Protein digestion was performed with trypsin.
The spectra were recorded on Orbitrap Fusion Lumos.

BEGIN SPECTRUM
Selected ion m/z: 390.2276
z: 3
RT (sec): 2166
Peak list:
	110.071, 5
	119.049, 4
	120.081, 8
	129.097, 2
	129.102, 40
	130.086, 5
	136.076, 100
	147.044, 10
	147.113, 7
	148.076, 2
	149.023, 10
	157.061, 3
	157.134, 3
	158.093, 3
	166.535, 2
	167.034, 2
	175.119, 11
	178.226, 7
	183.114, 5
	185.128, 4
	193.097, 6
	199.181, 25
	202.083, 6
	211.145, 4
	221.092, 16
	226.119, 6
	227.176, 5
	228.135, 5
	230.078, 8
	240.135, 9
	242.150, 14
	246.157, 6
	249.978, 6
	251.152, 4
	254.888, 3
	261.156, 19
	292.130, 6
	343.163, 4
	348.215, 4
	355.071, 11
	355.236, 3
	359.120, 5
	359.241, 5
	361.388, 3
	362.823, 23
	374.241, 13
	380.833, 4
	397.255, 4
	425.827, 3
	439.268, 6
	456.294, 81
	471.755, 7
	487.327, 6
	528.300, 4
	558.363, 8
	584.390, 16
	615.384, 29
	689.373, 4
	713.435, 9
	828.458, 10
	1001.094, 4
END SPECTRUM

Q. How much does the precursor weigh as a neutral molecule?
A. 1167.661 Da, found by subtracting 1.00728 from the m/z and multiplying the difference by 3.

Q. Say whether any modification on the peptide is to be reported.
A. No, none.

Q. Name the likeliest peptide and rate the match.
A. LLNDEKPLAR (prob. 99%)

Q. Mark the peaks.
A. 158.09 (y1-NH3), 175.12 (y1), 199.18 (a2), 227.18 (b2), 246.16 (y2), 343.16 (LND internal), 348.22 (y6-H2O²⁺), 359.12 (NDE internal), 359.24 (y3), 439.27 (y4-NH3), 456.29 (y4), 471.76 (y8²⁺), 528.30 (y9²⁺), 584.39 (y5), 713.44 (y6), 828.46 (y7)
Probably mixed in: YGAILNK (2+), giving 147.11 (y1), 221.09 (b2), 261.16 (y2), 292.13 (b3), 374.24 (y3), 487.33 (y4), 558.36 (y5), 615.38 (y6)